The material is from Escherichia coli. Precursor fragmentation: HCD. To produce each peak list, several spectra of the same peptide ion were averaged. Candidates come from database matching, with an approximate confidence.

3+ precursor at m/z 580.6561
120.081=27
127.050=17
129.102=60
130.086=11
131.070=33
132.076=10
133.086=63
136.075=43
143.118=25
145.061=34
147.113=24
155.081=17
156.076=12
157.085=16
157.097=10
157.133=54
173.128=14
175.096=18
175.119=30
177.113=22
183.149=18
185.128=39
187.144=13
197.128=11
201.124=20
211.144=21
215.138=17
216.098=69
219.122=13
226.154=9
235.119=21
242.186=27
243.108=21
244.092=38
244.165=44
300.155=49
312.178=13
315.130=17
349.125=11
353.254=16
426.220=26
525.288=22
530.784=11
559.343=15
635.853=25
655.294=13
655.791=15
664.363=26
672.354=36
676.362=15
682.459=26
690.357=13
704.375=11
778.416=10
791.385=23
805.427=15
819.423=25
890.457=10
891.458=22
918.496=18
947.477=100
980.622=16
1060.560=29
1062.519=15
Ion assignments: y(1) (147.113), y(7) (676.362), y(8) (791.385), y(9) (890.457), y(10) (947.477), y(11) (1060.560), y(11)++ (530.784), y(13)++ (635.853), y(14)++ (664.363), y(16)++ (778.416), b(2) (185.128), b(3) (300.155), y(1)-H2O (129.102), y(1)-NH3 (130.086), y(17)-NH3++ (805.427), a(2) (157.133)
Suggested sequence: LADLGPLIGVDSGKGAEK 99%
PTMs: none
Elemental formula: C76H130N20O26
Source protein: AsmA family protein YhjG (yhjG, P37645)
Protein's organism: Escherichia coli
Order not shown by the fragments: L1-A2, P6-L7, S12-E17